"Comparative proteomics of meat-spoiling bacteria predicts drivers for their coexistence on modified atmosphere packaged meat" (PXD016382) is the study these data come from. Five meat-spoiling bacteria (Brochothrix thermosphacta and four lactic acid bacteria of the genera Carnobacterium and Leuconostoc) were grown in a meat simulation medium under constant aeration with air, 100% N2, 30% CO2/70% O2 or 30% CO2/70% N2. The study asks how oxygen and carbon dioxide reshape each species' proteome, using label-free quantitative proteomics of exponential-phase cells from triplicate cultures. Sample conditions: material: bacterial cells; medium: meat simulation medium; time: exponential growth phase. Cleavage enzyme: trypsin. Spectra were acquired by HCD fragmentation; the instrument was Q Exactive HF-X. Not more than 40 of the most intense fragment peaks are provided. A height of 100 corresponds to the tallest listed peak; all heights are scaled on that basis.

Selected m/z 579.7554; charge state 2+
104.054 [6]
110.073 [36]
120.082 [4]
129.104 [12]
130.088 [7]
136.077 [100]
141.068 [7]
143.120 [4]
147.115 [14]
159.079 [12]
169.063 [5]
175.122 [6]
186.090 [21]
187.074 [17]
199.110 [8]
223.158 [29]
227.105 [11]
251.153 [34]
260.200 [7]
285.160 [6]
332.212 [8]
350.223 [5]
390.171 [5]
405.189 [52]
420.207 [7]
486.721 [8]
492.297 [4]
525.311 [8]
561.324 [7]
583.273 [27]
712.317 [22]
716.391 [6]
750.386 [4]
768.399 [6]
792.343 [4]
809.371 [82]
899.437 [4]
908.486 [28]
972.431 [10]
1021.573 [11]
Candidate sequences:
  GEYPEYMNR [99%]
PTMs: none
Theoretical neutral mass: 1157.4812 Da
Precursor error: +13.0 ppm
Share of listed intensity explained: 58%
Cleavages seen: 6 of 8
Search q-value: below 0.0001
Precursor neutral mass: 1157.496 Da
Fragment annotation: immonium Y (136.077), y6 (809.371), y6 2+ (405.189), y4 (583.273), y5 (712.317), b2 (187.074), a2 (159.079), internal PE (227.105), y7 (972.431), internal PE-CO (199.110), y7 2+ (486.721), y3 (420.207), y1 (175.122), immonium M (104.054), b2-H2O (169.063), internal EYP (390.171), y6-NH3 (792.343)
Probably mixed in: HLVTSETMLK/2 at m/z 579.82, with y1 (147.115), b2 (251.153), y2 (260.200), b3 (350.223), b7 (768.399), b8 (899.437), y8 (908.486), y9 (1021.573)